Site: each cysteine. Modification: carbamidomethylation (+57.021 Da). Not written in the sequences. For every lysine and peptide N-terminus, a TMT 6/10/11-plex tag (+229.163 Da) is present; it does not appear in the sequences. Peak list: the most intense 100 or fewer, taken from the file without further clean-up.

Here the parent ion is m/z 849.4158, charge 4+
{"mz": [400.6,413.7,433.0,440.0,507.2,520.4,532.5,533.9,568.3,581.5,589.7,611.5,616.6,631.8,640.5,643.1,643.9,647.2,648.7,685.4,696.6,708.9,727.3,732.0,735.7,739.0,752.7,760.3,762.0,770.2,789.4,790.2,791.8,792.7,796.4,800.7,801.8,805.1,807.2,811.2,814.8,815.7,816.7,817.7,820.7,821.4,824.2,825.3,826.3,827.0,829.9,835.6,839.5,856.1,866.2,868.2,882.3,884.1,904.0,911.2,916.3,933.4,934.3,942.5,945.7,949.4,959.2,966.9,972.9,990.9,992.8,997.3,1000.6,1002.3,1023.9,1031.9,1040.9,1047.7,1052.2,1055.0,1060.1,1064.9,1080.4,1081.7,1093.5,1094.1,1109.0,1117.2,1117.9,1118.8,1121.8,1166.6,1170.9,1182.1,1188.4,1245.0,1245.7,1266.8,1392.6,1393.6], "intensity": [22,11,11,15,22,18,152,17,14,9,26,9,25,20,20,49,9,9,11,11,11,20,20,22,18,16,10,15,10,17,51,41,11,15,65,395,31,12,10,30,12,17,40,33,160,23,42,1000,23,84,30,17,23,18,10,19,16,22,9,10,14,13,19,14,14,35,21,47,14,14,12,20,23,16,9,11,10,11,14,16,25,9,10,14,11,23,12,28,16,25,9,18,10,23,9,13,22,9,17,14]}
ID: AVPNVDAGS(+79.97)IIS(+79.97)DTERSDDGKESGK
Confidence in the match: moderate
Also possible: AVPNVDAGS(+79.97)IISDT(+79.97)ERSDDGKESGK (very low); AVPNVDAGS(+79.97)IISDTERS(+79.97)DDGKESGK (very low)
Protein match: Neurobeachin (Nbea, Q9EPN1)
Protein positions: 1241-1265
Assigned peaks, assuming the first: y6^2 at 532.5, b14-H3PO4^2 at 816.7, p-H3PO4^4 at 825.3, y12^2 at 884.1, b18-H3PO4^2 at 1060.1

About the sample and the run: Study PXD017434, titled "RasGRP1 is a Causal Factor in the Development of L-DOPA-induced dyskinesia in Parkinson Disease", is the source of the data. The origin of the sample is Mus musculus. Sample details: material: striatum; treatment: L-DOPA; extract: phosphopeptide enrichment (Fe-NTA). The protease used was trypsin. Instrument: Orbitrap Fusion, CID. Fragment m/z values are accurate only to about 0.5.